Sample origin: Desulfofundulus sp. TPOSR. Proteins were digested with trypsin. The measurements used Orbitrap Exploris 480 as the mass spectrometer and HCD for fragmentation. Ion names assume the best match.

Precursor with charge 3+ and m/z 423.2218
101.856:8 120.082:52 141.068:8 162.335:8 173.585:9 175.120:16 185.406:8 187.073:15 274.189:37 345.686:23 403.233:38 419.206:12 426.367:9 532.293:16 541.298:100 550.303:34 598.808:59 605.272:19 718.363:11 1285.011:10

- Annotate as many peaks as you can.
  y1 +R at 175.12 | y2 +V at 274.19 | y3 +E at 403.23 | y4 +F at 550.30 | y8++ at 541.30 | y9++ +D at 598.81 | b2 +AD at 187.07 | b5 +FRD at 605.27 | b6 +I at 718.36 | y4-H2O at 532.29 | internal DFR at 419.21 | immonium F at 120.08

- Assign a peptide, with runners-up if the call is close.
  ADFRDIFEVR
P(correct): 0.99

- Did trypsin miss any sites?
  Yes, 1; the enzyme did not cut after R4.

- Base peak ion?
  m/z 541.298, ion y8++, the last 8 residues (FRDIFEVR), charge 2+.

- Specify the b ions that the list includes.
  b2, b5 and b6.

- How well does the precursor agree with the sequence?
  With a calculated m/z of 423.2192, the error comes to +6.2 ppm.